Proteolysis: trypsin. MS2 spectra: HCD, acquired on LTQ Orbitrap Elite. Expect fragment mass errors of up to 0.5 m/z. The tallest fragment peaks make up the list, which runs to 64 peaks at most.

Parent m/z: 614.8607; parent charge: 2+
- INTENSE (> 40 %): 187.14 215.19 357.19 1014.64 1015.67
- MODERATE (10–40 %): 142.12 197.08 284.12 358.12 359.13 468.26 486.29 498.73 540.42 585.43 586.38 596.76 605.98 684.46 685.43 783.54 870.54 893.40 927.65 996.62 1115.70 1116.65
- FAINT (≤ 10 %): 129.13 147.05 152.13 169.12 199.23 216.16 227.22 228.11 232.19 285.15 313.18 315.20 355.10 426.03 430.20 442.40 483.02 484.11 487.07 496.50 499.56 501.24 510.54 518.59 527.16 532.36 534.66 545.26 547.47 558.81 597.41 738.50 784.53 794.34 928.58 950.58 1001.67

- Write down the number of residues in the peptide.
  Peptide length = 12 residues.

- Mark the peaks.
  y1 = 147.05, y3 = 357.19, y4 = 486.29, y5 = 585.43, y6 = 684.46, y7 = 783.54, y8 = 870.54, y9 = 927.65, y10 = 1014.64, y11 = 1115.70, y11 2+ = 558.81, b2 = 215.19, b4 = 359.13, b6 = 545.26, y1-H2O = 129.13, y4-H2O = 468.26, y10-H2O = 996.62, b2-H2O = 197.08, b3-H2O = 284.12, a2 = 187.14, p-H2O 2+ = 605.98, y3 13C = 358.12, y6 13C = 685.43, y7 13C = 784.53, y9 13C = 928.58, y10 13C = 1015.67, y11 13C = 1116.65

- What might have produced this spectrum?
  ITSGSVVVEPLK
Confidence in the match: very high
Could also be: n/a

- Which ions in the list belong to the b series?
  b2, b4 and b6.

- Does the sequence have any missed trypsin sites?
  No site was missed.

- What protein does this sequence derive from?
  Stage 0 sporulation protein A homolog (Ccel_1153, B8I010, Ruminiclostridium cellulolyticum), residues 128 to 139.

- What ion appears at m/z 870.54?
  The m/z 870.54 peak is y8, meaning the last 8 residues (SVVVEPLK), charge 1+.